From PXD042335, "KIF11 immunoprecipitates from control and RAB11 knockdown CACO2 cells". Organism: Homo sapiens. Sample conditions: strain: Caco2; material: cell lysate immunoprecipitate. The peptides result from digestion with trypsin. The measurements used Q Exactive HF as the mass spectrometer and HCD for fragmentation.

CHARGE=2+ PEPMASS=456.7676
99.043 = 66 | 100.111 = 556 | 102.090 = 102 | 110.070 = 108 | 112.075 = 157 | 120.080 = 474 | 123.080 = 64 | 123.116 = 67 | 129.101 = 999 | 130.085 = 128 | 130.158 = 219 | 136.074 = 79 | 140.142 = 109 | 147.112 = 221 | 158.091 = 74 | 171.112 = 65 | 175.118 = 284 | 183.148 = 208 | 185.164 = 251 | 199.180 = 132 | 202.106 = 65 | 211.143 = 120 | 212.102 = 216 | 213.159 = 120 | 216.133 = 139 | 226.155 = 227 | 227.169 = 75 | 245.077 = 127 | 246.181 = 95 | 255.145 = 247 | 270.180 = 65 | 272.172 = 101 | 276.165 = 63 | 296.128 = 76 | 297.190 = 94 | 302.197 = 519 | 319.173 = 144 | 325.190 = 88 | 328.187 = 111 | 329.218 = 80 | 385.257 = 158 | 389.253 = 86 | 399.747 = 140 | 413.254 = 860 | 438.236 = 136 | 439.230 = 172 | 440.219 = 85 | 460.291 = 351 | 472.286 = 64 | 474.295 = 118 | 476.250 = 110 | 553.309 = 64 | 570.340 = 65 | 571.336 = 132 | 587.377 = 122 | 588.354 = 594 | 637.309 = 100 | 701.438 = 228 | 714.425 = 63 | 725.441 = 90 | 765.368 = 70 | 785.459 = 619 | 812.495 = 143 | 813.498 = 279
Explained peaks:
175.118 → y1 +R
276.165 → y2 +T
389.253 → y3 +L
460.291 → y4 +A
588.354 → y5 +Q
701.438 → y6 +L
399.747 → y7++ +P
212.102 → b3 +GGP
325.190 → b4 +L
158.091 → y1-NH3
570.340 → y5-H2O
Rank 1: GGPLQALTR
Chance of being right: 0.99
Formula: C39H69N13O12
Precursor error: +2.0 ppm
Explained intensity: 18%
Protein match: Lamina-associated polypeptide 2, isoforms beta/gamma (TMPO, P42167)
Location: 240-248
Organism: Homo sapiens
Precursor neutral mass: 911.521 Da